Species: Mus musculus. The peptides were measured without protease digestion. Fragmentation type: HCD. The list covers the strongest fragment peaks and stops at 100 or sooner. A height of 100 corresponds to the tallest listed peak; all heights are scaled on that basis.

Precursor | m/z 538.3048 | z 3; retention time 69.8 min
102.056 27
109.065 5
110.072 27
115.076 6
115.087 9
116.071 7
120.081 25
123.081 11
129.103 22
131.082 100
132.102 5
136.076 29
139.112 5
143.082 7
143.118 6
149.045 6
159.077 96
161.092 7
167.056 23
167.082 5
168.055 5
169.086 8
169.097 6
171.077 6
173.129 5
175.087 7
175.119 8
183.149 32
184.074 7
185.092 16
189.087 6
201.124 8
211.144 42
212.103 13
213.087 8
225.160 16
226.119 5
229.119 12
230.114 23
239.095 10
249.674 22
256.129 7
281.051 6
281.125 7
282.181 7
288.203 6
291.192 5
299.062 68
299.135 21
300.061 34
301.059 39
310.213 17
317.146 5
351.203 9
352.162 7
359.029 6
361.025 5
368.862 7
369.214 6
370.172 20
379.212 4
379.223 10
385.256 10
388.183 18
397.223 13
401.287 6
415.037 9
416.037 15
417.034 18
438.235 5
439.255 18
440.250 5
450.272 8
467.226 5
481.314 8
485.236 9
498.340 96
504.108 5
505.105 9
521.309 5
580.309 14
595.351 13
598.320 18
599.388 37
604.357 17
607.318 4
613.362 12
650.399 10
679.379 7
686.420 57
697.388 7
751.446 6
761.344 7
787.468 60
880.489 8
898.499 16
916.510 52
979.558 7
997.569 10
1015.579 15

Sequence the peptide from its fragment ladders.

Precursor: m/z 538.3048; charge: 3+; neutral mass: 1611.893 Da.

Start at 19.018 (water plus a proton) and follow the y series from the C-terminus:
y1 132.102: +113.084 = L/I
y2 288.203: +156.101 = R
y3 401.287: +113.084 = L/I
y4 498.340: +97.053 = P
y5 599.388: +101.048 = T
y6 686.420: +87.032 = S
y7 787.468: +101.048 = T
y8 916.510: +129.042 = E
y9 1015.579: +99.069 = V
From the end of the y ladder to the whole peptide (MH+): 597.32 = a gap, not read here

b series, N-terminal residue first, counted from a proton (1.007):
b2 159.077: +158.070 = a mass that would fit A + S, or G + T
b3 230.114: +71.037 = A
b4 317.146: +87.032 = S
b5 388.183: +71.037 = A
b6 485.236: +97.053 = P
b7 598.320: +113.084 = L/I
b8 697.388: +99.068 = V

Partial sequence: <158.070>ASAPLVETSTPLRL. L is written for L/I.

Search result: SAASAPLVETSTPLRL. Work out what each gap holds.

158.070 Da is SA, whose residues add up to 158.069.
Its calculated mass is 1611.883 Da, and the precursor gives 1611.893.

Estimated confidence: very high, 99%
Fragment assignments: 132.102: y1, 288.203: y2, 401.287: y3, 498.340: y4, 249.674: y4++, 599.388: y5, 686.420: y6, 787.468: y7, 916.510: y8, 1015.579: y9, 613.362: y11++, 159.077: b2, 230.114: b3, 317.146: b4, 388.183: b5, 485.236: b6, 598.320: b7, 697.388: b8, 481.314: y4-NH3, 291.192: y5-H2O++, 898.499: y8-H2O, 997.569: y9-H2O, 604.357: y11-H2O++, 212.103: b3-H2O, 299.135: b4-H2O, 370.172: b5-H2O, 467.226: b6-H2O, 580.309: b7-H2O, 679.379: b8-H2O, 131.082: a2, 115.087: int(AA-CO), 143.082: int(AA), 161.092: int(TS-CO), 169.097: int(AP), 171.077: int(TS-H2O), 183.149: int(PL-CO), 189.087: int(TS), 201.124: int(VE-CO), 211.144: int(PL), 229.119: int(VE), 256.129: int(SAP), 282.181: int(APL), 310.213: int(PLV), 369.214: int(SAPL), 439.255: int(PLVE), 102.056: E immonium